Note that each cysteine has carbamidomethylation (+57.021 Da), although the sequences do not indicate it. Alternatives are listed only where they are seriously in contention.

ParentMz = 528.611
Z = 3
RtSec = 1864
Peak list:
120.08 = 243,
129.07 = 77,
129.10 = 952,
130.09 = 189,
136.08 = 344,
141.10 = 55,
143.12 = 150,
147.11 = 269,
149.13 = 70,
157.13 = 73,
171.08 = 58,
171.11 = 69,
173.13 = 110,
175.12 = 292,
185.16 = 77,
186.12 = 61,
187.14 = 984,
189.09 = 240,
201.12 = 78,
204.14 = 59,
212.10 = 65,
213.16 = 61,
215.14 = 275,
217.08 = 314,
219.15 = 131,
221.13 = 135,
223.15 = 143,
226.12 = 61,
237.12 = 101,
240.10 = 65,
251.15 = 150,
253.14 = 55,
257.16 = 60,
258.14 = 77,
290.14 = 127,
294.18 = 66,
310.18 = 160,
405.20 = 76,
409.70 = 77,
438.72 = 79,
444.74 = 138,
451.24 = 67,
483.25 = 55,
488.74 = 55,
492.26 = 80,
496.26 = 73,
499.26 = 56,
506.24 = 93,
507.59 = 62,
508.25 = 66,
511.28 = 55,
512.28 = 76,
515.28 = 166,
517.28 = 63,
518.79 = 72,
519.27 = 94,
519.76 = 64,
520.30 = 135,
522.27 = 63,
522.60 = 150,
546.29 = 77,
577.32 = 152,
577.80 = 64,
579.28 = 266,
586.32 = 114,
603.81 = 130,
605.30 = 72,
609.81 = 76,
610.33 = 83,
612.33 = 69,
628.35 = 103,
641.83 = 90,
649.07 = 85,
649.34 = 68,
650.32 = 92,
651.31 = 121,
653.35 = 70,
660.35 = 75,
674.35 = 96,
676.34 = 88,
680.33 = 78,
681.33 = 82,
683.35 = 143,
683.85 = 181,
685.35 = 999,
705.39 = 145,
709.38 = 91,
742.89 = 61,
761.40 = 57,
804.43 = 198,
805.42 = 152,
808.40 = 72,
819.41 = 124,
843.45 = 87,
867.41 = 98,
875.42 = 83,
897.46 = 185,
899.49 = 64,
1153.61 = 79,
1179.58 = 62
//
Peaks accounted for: 147.11 (y1), 294.18 (y2), 709.38 (y6), 897.46 (y8), 1153.61 (y11), 577.32 (y11++), 641.83 (y12++), 685.35 (y13++), 215.14 (b2), 129.10 (y1-H2O), 130.09 (y1-NH3), 676.34 (y13-H2O++), 187.14 (a2), 257.16 (internal-AGK), 120.08 (immonium F)
Peptide call: TLSEAGKSTSIQSFK
Confidence in the match: 99%
Modifications: none
Formula: C68H114N18O25
Backbone bonds with an ion: 7 of 14
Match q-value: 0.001
Taxon: Homo sapiens
Residues the ladder does not order: T1-L2, A5-K7, S8-T9, S10-S13

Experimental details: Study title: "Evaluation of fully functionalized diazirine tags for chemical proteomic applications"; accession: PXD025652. The sample analysed here came from Homo sapiens. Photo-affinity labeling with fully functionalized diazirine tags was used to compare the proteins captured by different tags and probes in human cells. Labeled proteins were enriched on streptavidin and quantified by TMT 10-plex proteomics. The digest was prepared with trypsin. For these measurements the instrument was Orbitrap Fusion Lumos and fragmentation was done by HCD.